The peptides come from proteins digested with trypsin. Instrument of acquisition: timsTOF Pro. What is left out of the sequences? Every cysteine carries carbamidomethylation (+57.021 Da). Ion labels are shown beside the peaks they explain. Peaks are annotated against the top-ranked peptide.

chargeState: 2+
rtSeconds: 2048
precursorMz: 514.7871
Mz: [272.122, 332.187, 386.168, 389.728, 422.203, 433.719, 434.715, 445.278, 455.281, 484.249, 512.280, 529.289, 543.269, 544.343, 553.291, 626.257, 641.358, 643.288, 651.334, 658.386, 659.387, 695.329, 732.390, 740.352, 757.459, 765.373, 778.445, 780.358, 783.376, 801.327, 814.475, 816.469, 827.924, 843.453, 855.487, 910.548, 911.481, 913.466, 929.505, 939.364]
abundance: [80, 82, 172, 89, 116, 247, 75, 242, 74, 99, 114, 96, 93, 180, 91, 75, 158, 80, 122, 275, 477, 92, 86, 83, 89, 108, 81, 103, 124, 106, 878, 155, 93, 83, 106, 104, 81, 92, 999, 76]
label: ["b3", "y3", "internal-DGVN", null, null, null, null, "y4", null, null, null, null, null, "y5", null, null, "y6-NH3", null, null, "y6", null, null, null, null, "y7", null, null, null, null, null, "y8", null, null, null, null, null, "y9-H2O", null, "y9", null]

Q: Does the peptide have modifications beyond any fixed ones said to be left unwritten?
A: No reportable modification.

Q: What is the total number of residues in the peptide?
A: A total of 10 residues.

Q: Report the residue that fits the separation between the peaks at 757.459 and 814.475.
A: The difference is 57.016, which corresponds to glycine (G), residue mass 57.021.

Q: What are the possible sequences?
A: VDGVNVLNAK
Reliability: very strong, 99%